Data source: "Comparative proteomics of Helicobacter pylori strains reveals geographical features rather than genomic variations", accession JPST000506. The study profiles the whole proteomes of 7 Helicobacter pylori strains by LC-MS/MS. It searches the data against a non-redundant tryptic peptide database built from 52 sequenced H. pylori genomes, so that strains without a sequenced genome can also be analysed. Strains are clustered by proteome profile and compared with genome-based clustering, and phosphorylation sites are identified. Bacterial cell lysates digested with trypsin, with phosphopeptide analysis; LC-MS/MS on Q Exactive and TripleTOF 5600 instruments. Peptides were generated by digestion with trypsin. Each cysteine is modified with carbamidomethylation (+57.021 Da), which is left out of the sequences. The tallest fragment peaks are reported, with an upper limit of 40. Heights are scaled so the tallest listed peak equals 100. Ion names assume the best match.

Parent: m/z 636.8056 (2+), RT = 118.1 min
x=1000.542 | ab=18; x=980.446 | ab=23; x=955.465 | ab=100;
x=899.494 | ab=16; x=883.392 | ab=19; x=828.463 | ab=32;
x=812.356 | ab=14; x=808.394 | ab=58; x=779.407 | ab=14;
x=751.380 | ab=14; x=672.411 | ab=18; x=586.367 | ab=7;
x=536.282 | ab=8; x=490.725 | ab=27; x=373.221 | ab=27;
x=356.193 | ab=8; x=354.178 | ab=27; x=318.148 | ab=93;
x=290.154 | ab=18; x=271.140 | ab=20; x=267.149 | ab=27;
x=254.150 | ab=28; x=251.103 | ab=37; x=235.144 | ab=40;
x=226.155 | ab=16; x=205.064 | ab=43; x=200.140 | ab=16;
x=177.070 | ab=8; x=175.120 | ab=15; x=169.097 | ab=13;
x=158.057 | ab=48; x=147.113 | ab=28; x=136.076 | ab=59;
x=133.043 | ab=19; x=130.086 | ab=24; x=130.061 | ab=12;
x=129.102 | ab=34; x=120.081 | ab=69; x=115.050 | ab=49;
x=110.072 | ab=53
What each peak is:
* 175.120 = y1
* 373.221 = y3
* 536.282 = y4
* 751.380 = y6
* 808.394 = y7
* 955.465 = y8
* 205.064 = b2
* 318.148 = b3
* 356.193 = y3-NH3
* 254.150 = b3-CH4SO
* 177.070 = a2
* 290.154 = a3
* 120.081 = Imm-F
* 136.076 = Imm-Y
Sequences that fit:
  M[Oxidation]GIFGTNYPTR (confidence 0.99)
Mods: oxidation on M1; Explained intensity: 46%; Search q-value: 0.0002; Precursor neutral mass: 1271.597 Da; Stretches of unproven order: M1-G2, T6-N7, P9-T10